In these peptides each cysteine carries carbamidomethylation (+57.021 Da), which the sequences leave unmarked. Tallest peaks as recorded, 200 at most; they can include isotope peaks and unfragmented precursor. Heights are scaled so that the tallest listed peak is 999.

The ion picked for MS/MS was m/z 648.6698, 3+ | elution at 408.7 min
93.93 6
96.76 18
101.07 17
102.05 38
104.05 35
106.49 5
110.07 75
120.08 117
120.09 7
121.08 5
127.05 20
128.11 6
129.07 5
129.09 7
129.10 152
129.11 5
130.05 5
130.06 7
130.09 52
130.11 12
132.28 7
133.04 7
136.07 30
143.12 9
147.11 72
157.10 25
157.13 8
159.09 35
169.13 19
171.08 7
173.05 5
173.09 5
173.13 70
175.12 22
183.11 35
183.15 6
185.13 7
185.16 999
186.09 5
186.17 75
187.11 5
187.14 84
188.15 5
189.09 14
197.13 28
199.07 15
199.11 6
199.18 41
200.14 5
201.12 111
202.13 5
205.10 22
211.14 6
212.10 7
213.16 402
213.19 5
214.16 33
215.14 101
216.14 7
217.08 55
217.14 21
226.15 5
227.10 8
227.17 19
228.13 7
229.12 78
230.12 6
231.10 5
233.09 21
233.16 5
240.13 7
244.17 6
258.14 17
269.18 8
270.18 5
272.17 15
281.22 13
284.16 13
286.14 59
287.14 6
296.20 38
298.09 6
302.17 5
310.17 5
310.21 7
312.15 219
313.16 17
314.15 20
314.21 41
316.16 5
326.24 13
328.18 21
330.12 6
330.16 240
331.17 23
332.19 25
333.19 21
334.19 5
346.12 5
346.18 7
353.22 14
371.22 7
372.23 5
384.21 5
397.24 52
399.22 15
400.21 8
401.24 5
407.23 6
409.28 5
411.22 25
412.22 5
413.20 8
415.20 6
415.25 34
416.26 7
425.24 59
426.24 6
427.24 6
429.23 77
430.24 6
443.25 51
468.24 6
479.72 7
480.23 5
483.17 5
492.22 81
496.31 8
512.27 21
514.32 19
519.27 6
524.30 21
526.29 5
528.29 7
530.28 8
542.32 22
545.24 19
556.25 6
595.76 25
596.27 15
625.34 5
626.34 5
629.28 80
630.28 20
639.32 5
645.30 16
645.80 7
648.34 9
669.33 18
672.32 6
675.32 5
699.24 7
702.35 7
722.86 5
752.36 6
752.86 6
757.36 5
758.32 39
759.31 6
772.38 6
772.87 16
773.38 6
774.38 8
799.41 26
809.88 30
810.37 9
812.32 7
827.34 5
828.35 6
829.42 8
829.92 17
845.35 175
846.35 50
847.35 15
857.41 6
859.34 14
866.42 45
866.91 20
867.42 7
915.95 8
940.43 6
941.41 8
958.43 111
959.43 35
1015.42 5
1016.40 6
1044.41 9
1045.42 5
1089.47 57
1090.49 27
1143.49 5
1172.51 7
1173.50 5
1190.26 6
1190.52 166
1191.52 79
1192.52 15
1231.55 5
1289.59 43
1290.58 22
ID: IVLDTLVTMISEHCGQK
Reliability: 0.99
Mods: only the fixed ones
Formula: C83H142N22O27S2
Intensity explained: 78%
Bond coverage: 15 of 16
Measured neutral mass: 1942.988 Da
Order taken from the database: G15-Q16
Fragment ions: imm Q = 101.07; imm E = 102.05; imm M = 104.05; imm H = 110.07; y1-H2O+ = 129.10; y1-NH3+ = 130.09; imm C(cam) = 133.04; y1+ = 147.11; int. VT-CO = 173.13; int. VT-H2O = 183.11; a2+ = 185.16; int. GQ = 186.09; a2+ iso1 = 186.17; int. TL-CO = 187.14; int. TL-CO iso1 = 188.15; int. DT-CO = 189.09; int. TL-H2O = 197.13; int. DT-H2O = 199.07; int. VT = 201.12; int. VT iso1 = 202.13; int. TM-CO = 205.10; b2+ = 213.16; b2+ iso1 = 214.16; int. TL = 215.14; int. TL iso1 = 216.14; int. DT = 217.08; int. LD = 229.12; int. LD iso1 = 230.12; int. TM = 233.09; y2-NH3+ = 258.14; int. TLV-H2O = 296.20; int. HC = 298.09; int. LDT-H2O = 312.15; int. LDT-H2O iso1 = 313.16; int. TLV = 314.21; b3+ = 326.24; int. VLD = 328.18; int. LDT = 330.16; int. LDT iso1 = 331.17; y3+ = 332.19; int. CGQ = 346.12; int. TMI = 346.18; int. TLVT = 415.25; int. TLVT iso1 = 416.26; int. VLDT = 429.23; int. VLDT iso1 = 430.24; int. LDTL = 443.25; y8++ = 479.72; y8++ iso1 = 480.23; y4+ = 492.22; a5+ = 514.32; b5-H2O+ = 524.30; b5+ = 542.32; y9++ = 545.24; y10++ = 595.76; y10++ iso1 = 596.27; y5+ = 629.28; y5+ iso1 = 630.28; y11++ = 645.30; y11++ iso1 = 645.80; y13++ = 752.36; y13++ iso1 = 752.86; y6+ = 758.32; y14++ = 809.88; y14++ iso1 = 810.37; y7-H2O+ = 827.34; y7-H2O+ iso1 = 828.35; y7+ = 845.35; y7+ iso1 = 846.35; y7+ iso2 = 847.35; y15-H2O++ = 857.41; y15++ = 866.42; y15++ iso1 = 866.91; y15++ iso2 = 867.42; y16++ = 915.95; y8-H2O+ = 940.43; y8-NH3+ = 941.41; y8+ = 958.43; y8+ iso1 = 959.43; y9+ = 1089.47; y10-H2O+ = 1172.51; y10-NH3+ = 1173.50; y10+ = 1190.52; y10+ iso1 = 1191.52; y10+ iso2 = 1192.52; y11+ = 1289.59; y11+ iso1 = 1290.58

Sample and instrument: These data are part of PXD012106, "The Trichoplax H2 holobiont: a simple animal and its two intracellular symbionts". Derived from Trichoplax sp. H2. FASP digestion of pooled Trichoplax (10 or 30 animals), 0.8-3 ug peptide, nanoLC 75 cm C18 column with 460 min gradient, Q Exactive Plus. Protease for the digest: trypsin. Ions fragmented via HCD.